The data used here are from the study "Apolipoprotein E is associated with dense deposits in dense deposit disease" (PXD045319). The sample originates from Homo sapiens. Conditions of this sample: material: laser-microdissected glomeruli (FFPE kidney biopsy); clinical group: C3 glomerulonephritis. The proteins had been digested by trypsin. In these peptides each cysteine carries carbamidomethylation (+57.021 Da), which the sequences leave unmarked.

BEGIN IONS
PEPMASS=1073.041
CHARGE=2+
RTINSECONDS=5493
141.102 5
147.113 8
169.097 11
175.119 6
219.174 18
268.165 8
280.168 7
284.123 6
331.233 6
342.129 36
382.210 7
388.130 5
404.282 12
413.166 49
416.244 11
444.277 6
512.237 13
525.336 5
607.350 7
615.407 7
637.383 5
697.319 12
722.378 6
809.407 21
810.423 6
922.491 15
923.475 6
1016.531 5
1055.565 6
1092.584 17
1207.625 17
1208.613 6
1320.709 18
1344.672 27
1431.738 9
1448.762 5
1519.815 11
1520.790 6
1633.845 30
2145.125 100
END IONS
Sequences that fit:
1) [Acetyl]-SDPAVNAQLDGIISDFEALK, 99%
Modifications: acetylation on the N-terminus; Share of listed intensity explained: 56%; Backbone bonds with an ion: 14 of 19; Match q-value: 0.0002; Species: Homo sapiens
Fragment matches: 141.102 is internal PA-CO, 147.113 is y1+, 169.097 is internal PA, 268.165 is internal PAV, 284.123 is internal DPA, 331.233 is y3+, 342.129 is b3+, 382.210 is internal PAVN, 413.166 is b4+, 512.237 is b5+, 607.350 is y5+, 697.319 is b7+, 722.378 is y6+, 809.407 is y7+, 922.491 is y8+, 1092.584 is y10+, 1207.625 is y11+, 1320.709 is y12+, 1431.738 is y13-NH3+, 1448.762 is y13+, 1519.815 is y14+, 1633.845 is y15+